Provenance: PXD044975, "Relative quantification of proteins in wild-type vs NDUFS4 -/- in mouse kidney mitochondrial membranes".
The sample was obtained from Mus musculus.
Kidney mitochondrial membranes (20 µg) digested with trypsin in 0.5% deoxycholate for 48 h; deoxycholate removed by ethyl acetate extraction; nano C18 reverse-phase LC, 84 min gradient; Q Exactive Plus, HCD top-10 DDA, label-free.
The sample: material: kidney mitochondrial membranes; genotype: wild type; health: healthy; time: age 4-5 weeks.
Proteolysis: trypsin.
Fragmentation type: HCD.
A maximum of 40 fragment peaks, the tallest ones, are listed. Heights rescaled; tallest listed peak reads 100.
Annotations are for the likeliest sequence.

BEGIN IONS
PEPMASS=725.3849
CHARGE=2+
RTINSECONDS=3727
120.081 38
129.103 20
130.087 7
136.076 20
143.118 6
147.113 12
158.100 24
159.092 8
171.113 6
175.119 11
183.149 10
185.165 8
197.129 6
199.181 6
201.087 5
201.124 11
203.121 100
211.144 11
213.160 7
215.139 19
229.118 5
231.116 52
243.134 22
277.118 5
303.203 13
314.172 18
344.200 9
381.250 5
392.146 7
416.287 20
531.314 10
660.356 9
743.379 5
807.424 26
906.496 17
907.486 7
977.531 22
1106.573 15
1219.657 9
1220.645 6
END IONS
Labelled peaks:
* 203.121 = a2
* 231.116 = b2
* 120.081 = imm(F)
* 807.424 = y7
* 243.134 = int. IE
* 977.531 = y9
* 416.287 = y4
* 129.103 = y1-H2O
* 215.139 = int. IE-CO
* 314.172 = int. IEA
* 906.496 = y8
* 1106.573 = y10
* 303.203 = y3
* 147.113 = y1
* 201.124 = int. DL-CO
* 531.314 = y5
* 660.356 = y6
* 344.200 = b3
* 1219.657 = y11
* 185.165 = int. VI-CO
* 213.160 = int. VI
* 130.087 = y1-NH3
* 392.146 = int. FED
* 143.118 = int. AV-CO
* 171.113 = int. AV
* 277.118 = int. FE
* 229.118 = int. DL
* 201.087 = int. EA
Peptide: MVIEAVFEDLGVK 0.99
Modified residues: none
Chemical formula: C66H108N14O20S
Calculated mass: 1448.7585 Da
Error: -2.2 ppm
Bonds covered: 10 of 12
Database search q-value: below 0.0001
Measured neutral mass: 1448.755 Da